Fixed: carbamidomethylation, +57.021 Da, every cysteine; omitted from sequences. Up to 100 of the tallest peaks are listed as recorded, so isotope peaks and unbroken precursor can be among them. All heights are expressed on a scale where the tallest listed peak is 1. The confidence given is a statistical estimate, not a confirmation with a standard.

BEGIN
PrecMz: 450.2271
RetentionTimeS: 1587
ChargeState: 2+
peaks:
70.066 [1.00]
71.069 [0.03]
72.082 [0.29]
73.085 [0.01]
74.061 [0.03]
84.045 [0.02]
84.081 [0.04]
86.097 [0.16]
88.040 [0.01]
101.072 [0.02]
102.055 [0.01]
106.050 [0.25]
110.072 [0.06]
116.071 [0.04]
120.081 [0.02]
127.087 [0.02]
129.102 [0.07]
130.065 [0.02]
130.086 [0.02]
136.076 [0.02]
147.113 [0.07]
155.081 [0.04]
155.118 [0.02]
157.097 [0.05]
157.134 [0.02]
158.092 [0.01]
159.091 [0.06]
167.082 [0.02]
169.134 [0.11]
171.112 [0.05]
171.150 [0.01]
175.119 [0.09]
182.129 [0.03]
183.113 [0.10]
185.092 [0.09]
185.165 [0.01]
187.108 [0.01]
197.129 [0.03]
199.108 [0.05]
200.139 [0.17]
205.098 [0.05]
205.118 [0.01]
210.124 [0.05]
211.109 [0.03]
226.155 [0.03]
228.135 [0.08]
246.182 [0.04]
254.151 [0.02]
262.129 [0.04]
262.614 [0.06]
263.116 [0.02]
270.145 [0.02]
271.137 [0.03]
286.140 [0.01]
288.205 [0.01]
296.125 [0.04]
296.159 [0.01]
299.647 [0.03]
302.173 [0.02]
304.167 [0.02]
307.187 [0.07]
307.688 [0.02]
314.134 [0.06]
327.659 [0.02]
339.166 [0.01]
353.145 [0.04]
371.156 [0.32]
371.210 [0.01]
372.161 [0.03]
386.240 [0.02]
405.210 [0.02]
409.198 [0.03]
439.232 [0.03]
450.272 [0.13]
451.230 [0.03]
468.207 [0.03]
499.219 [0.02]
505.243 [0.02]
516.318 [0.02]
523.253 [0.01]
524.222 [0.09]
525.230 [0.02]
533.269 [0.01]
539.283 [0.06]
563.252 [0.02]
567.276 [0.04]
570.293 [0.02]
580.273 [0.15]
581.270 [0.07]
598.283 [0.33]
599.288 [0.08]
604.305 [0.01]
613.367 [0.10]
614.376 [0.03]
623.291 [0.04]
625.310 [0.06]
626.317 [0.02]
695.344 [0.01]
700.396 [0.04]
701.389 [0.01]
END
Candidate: QVPSEGPVS
How sure: almost certain, 98%
Formula: C38H62N10O15 | Monoisotopic mass: 898.4396 Da | Explained intensity: 59% | Cleavages seen: 4 of 8 | Protein match: ATP-dependent Clp protease proteolytic subunit (clpP, Q0RPH3) | Position in protein: 205-213 | Taxon: Frankia alni | Residues whose order the peaks leave open: Q1-V2, P3-G6
Peak annotations: 70.066 P immonium, 598.283 b6, 371.156 int PSEG, 72.082 V immonium, 106.050 y1, 200.139 a2, 580.273 b6-H2O, 169.134 int VP-CO, 185.092 int PS, 599.288 b6+i, 228.135 b2, 314.134 int PSE, 157.097 int PS-CO, 210.124 b2-H2O, 567.276 int PSEGPV, 155.081 int GP, 296.125 int PSE-H2O, 468.207 int PSEGP, 372.161 int PSEG+i, 197.129 int VP, 71.069 P immonium+i, 211.109 b2-NH3, 570.293 a6, 254.151 int GPV, 127.087 int GP-CO, 84.045 E-H2O immonium, 302.173 y3, 167.082 int PS-H2O, 101.072 a1, 88.040 y1-H2O, 187.108 y2-H2O, 523.253 b5-H2O, 205.118 y2, 695.344 b7, 73.085 V immonium+i, 102.055 E immonium

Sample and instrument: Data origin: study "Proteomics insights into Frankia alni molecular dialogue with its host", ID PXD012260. Sample species: Frankia alni ACN14a. The sample: strain: ACN14a. enzyme=trypsin. Spectra were acquired on Q Exactive.